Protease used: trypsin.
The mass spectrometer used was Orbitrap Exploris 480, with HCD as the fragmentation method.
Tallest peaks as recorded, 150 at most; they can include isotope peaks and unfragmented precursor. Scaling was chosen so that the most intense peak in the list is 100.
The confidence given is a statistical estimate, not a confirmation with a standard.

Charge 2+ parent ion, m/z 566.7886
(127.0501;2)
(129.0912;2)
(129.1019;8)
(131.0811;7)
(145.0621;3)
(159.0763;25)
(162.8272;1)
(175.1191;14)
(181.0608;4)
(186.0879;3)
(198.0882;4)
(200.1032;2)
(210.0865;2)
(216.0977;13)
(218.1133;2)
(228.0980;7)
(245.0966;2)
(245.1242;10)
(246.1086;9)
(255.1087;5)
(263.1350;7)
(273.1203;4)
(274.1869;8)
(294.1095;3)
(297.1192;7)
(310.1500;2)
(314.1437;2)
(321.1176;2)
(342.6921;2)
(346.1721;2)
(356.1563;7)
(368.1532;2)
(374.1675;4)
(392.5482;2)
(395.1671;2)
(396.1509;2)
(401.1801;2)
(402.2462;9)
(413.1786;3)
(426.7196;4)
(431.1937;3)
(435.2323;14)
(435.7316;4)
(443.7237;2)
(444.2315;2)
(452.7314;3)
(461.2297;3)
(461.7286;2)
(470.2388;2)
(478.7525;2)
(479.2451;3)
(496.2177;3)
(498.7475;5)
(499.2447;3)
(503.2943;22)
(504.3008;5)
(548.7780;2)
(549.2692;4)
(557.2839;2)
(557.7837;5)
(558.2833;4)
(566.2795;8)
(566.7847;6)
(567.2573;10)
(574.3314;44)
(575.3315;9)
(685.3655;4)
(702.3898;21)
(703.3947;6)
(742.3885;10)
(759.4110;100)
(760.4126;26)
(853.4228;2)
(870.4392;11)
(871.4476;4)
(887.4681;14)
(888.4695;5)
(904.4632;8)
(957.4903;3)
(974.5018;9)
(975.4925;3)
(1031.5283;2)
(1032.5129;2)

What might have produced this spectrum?
TGSQGQATQVR (prob. 0.99)

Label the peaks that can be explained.
y1+ = 175.1191 | y2+ = 274.1869 | y3+ = 402.2462 | y4+ = 503.2943 | y5+ = 574.3314 | y6+ = 702.3898 | y7+ = 759.4110 | y8+ = 887.4681 | y9+ = 974.5018 | y10+ = 1031.5283 | b2+ = 159.0763 | b3+ = 246.1086 | b4+ = 374.1675 | y6-NH3+ = 685.3655 | y6-H2O++ = 342.6921 | y7-NH3+ = 742.3885 | y8-NH3+ = 870.4392 | y8-H2O++ = 435.2323 | y9-H2O++ = 478.7525 | y9-NH3++ = 479.2451 | b3-H2O+ = 228.0980 | b4-H2O+ = 356.1563 | b5-H2O+ = 413.1786 | a2+ = 131.0811 | a3+ = 218.1133 | a4+ = 346.1721 | precursor-H2O++ = 557.7837 | internal-GS-H2O = 127.0501 | internal-GS = 145.0621 | internal-QG = 186.0879 | internal-SQ-H2O = 198.0882 | internal-QA = 200.1032 | internal-SQ = 216.0977 | internal-GSQ-H2O = 255.1087 | internal-GSQ = 273.1203 | internal-QGQ = 314.1437 | internal-SQGQ = 401.1801 | y8-H2O++ isotope = 435.7316 | y4+ isotope = 504.3008 | precursor-H2O++ isotope = 558.2833 | y5+ isotope = 575.3315 | y6+ isotope = 703.3947 | y7+ isotope = 760.4126 | y8-NH3+ isotope = 871.4476 | y8+ isotope = 888.4695

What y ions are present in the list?
y1, y2, y3, y4, y5, y6, y7, y8, y9 and y10.